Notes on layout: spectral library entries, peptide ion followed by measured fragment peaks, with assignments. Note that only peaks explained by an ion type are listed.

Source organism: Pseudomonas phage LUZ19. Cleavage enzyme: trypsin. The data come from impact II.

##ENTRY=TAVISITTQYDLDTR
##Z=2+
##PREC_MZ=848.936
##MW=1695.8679
244.163[16.3] = a3
258.151[31.3] = y2-H2O
272.157[100.0] = b3
276.163[80.5] = y2
454.265[24.1] = b5-H2O
472.277[16.7] = b5
619.293[27.1] = y5
782.368[38.9] = y6
1011.465[53.0] = y8
1112.524[95.5] = y9
1225.609[31.1] = y10
1312.643[66.9] = y11
1425.741[21.1] = y12
Assignment confidence: 99%

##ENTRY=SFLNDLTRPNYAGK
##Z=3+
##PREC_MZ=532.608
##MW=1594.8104
204.131[9.7] = y2
235.105[17.3] = b2
275.169[7.4] = y3
343.159[9.4] = int LND
348.189[2.2] = b3
403.219[1.5] = y7++
438.232[2.9] = y4
453.743[5.7] = y8++
510.285[14.1] = y9++
558.787[1.7] = y10-H2O++
567.799[19.3] = y10++
616.308[10.4] = y11-NH3++
624.820[76.3] = y11++
649.330[10.6] = y6
672.358[1.5] = y12-H2O++
672.850[10.1] = y12-NH3++
681.362[100.0] = y12++
754.896[6.1] = y13++
788.411[1.5] = y7-NH3
805.430[4.5] = y7
889.455[2.9] = y8-NH3
906.479[13.1] = y8
1019.562[5.9] = y9
1130.598[2.6] = a10
1134.591[8.4] = y10
1158.592[6.8] = b10
1248.633[4.9] = y11
Assignment confidence: 99%